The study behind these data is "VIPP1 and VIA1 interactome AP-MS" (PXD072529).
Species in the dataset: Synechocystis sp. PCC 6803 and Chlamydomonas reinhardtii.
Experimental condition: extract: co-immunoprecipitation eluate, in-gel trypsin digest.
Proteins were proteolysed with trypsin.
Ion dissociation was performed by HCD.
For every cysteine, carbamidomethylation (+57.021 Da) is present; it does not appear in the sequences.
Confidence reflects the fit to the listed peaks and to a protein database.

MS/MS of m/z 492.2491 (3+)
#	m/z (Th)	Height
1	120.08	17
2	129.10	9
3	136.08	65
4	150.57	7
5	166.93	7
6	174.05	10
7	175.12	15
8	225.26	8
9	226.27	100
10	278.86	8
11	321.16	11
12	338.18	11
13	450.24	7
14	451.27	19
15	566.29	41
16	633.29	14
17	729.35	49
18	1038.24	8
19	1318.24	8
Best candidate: NFKDQIYDIYR (99%)
Chemical formula: C68H99N17O20 | Error: +0.2 ppm | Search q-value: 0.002 | From protein: RNA helicase (CHLRE_03g199647v5, A0A2K3DZM1) | Location: 184-194 | Precursor neutral mass: 1473.725 Da
Ion assignments:
136.08: imm(Y)
729.35: y5
566.29: y4
451.27: y3
120.08: imm(F)
175.12: y1
633.29: b5
338.18: y2
321.16: y2-NH3